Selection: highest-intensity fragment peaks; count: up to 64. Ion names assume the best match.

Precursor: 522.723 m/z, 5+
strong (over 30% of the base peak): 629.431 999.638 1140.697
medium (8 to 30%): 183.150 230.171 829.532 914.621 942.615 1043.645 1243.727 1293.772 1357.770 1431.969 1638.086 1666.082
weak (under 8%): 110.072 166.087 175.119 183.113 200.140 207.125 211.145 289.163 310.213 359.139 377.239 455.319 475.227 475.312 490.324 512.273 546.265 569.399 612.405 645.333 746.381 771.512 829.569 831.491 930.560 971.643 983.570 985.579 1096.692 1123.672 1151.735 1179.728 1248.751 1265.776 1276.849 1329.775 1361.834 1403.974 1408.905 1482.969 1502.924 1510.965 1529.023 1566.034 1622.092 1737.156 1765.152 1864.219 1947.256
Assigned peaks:
175.12 → y1 +R
289.16 → y2 +N
475.23 → y4 +GE
546.27 → y5 +A
645.33 → y6 +V
746.38 → y7 +T
377.24 → b1 +[TMT6plex]-F
490.32 → b2 +L
1431.97 → b6
1529.02 → b7 +P
1666.08 → b8 +H
1765.15 → b9 +V
1864.22 → b10 +V
1096.69 → b14^2
1947.26 → b11-H2O
1403.97 → a6
1638.09 → a8
1737.16 → a9
110.07 → imm H
230.17 → cleaved tag
Top candidate: [TMT6plex]-FLLNK[TMT6plex]K[TMT6plex]PHVVTVAGENR
Conf.: 99%
Lower-ranked matches: nothing close
Matched intensity: 25%
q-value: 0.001
Precursor neutral mass: 2608.579 Da
Stretches of unproven order: L3-K6

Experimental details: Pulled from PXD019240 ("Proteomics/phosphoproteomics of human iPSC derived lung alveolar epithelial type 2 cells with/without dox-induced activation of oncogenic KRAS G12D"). The sample was obtained from Homo sapiens. Sample details: strain: iPSC line with NKX2-1 GFP and SFTPC tdTomato reporters; material: iPSC-derived alveolar epithelial type 2 cells; genotype: doxycycline-inducible KRAS G12D in AAVS1; extract: whole proteome; tmt mix: doxycycline vs vehicle. Digestion of the proteins employed trypsin. MS instrument: Q Exactive HF-X. Processing: isotope clusters collapsed and converted to charge 1; other peaks left as measured.